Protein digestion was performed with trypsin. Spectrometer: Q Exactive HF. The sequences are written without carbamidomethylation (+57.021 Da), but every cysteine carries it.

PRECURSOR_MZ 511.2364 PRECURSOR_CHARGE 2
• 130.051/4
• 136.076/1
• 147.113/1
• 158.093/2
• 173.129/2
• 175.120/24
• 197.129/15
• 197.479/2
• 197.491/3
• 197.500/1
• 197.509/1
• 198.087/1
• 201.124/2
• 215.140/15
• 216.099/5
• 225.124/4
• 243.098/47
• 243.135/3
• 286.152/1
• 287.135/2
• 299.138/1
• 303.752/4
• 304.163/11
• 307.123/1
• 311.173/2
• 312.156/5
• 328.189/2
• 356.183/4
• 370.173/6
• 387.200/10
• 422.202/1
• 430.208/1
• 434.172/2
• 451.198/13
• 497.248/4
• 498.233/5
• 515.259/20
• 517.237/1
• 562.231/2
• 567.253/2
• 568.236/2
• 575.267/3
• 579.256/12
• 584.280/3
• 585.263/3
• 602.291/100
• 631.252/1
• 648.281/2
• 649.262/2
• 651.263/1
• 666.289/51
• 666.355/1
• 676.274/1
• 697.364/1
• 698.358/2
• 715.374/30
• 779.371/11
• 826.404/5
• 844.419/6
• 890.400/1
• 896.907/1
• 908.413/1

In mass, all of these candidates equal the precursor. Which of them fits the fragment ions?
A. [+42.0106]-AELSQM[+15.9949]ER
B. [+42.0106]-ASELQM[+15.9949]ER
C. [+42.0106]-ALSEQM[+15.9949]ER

It's A: [+42.0106]-AELSQM[+15.9949]ER. Matches among the b and y ions: 9 for A, 5 for B and 5 for C.

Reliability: 0.99
Fragment matches: 158.093 [y1-NH3], 175.120 [y1], 243.098 [b2], 286.152 [y2-H2O], 287.135 [y2-NH3], 304.163 [y2], 328.189 [a3], 356.183 [b3], 387.200 [y3-CH4SO], 434.172 [y3-NH3], 451.198 [y3], 515.259 [y4-CH4SO], 562.231 [y4-NH3], 579.256 [y4], 602.291 [y5-CH4SO], 648.281 [y5-H2O], 649.262 [y5-NH3], 666.289 [y5], 715.374 [y6-CH4SO], 779.371 [y6], 844.419 [y7-CH4SO], 890.400 [y7-H2O], 908.413 [y7]